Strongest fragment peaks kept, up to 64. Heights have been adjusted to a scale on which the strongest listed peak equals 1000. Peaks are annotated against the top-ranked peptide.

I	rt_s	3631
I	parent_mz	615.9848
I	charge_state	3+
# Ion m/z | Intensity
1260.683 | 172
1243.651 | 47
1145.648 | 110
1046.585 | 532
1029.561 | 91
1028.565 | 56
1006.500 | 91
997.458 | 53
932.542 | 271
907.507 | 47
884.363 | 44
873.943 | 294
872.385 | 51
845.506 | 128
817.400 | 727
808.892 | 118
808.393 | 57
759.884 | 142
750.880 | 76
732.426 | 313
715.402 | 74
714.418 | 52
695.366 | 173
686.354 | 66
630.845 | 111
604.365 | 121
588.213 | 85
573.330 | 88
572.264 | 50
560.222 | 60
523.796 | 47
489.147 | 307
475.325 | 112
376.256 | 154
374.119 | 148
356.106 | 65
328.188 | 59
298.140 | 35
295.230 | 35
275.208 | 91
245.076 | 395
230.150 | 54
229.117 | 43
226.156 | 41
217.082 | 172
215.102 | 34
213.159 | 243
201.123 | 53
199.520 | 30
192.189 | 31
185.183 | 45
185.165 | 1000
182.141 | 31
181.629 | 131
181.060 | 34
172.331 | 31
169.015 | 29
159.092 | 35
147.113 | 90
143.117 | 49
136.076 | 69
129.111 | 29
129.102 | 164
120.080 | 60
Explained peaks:
185.165	a2
817.400	y14++
1046.585	y9
245.076	internal DE
732.426	y6
489.147	internal DEED
873.943	y15++
932.542	y8
213.159	b2
695.366	y12++
1260.683	y11
217.082	internal DE-CO
129.102	y1-H2O
376.256	y3
374.119	internal DEE
759.884	y13++
845.506	y7
604.365	y5
808.892	y14-NH3++
475.325	y4
630.845	y11++
1145.648	y10
275.208	y2
1029.561	y9-NH3
147.113	y1
573.330	y10++
750.880	y13-H2O++
715.402	y6-NH3
686.354	y12-H2O++
356.106	internal DEE-H2O
328.188	b3
808.393	y14-H2O++
1028.565	y9-H2O
230.150	internal TK
201.123	internal SI
714.418	y6-H2O
523.796	y9++
1243.651	y11-NH3
229.117	internal LD
215.102	internal DV
Assignment: VLDEEDVNSIQEVTKK (very strong)
Elemental formula: C78H132N20O31 | Calculated mass: 1844.9367 Da | Precursor mass error: -2.3 ppm | Matched intensity: 86% | Precursor neutral mass: 1844.933 Da | Stretches of unproven order: none

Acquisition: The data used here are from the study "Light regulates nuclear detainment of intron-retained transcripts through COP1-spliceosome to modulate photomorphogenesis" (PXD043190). The sample under study is from Arabidopsis thaliana. The proteins had been digested by trypsin. The instrument was Orbitrap Fusion, and the fragmentation method was HCD.